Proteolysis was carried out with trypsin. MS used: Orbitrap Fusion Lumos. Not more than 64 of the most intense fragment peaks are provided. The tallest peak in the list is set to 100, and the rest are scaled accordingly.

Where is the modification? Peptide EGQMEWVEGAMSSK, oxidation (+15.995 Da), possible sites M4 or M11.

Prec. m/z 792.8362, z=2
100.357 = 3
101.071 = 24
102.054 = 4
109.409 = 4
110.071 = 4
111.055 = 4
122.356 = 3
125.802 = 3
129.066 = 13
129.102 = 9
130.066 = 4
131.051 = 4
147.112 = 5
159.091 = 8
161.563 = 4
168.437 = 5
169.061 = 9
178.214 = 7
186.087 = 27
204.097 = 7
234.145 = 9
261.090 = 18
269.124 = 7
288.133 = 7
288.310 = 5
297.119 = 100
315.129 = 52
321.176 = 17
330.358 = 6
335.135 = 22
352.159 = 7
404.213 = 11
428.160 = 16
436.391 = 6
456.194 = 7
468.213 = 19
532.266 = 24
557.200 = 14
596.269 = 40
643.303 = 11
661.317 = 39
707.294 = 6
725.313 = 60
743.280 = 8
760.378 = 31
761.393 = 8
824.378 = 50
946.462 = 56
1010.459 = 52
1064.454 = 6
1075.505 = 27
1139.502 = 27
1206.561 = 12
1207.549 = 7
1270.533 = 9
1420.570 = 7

Modification at M11 explains y7+ at 725.313, y8+ at 824.378 and y9+ at 1010.459; modification at M4 does not. It is on M11, making the peptide EGQMEWVEGAM[Oxidation]SSK.

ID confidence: secure
Peaks accounted for: y1+ at 147.112, y2+ at 234.145, y3+ at 321.176, y4+ at 468.213, y6+ at 596.269, y7+ at 725.313, y8+ at 824.378, y9+ at 1010.459, y10+ at 1139.502, y11+ at 1270.533, b3+ at 315.129, y1-H2O+ at 129.102, y4-CH4SO+ at 404.213, y7-CH4SO+ at 661.317, y7-H2O+ at 707.294, y8-CH4SO+ at 760.378, y9-CH4SO+ at 946.462, y10-CH4SO+ at 1075.505, b2-H2O+ at 169.061, b3-H2O+ at 297.119, b4-H2O+ at 428.160, b5-H2O+ at 557.200, b6-H2O+ at 743.280, a1+ at 102.054, int. GA at 129.066, int. GQ at 186.087, int. ME at 261.090, Q immonium at 101.071, W immonium at 159.091